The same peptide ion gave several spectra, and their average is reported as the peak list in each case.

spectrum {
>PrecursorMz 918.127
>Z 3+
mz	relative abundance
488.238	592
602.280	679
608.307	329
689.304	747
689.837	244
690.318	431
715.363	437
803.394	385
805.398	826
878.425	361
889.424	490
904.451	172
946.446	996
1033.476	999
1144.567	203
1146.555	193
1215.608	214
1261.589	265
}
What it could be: {"PIDN(+0.98)GPPILPEAYLDISGSSINPSER": "90%"}
Elemental formula: C121H190N30O43 | Calculated monoisotopic mass: 2751.3603 Da | Backbone bonds with an ion: 11 of 25
Explained peaks: 488.238: y4+ | 602.280: y5+ | 715.363: y6+ | 889.424: y8+ | 946.446: y9+ | 1033.476: y10+ | 1146.555: y11+ | 1261.589: y12+ | 805.398: b8+ | 1144.567: b11+ | 1215.608: b12+ | 689.304: int PEAYLD | 690.318: int PEAYLD 13C

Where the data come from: organism=Zea mays. The data were collected using CID fragmentation.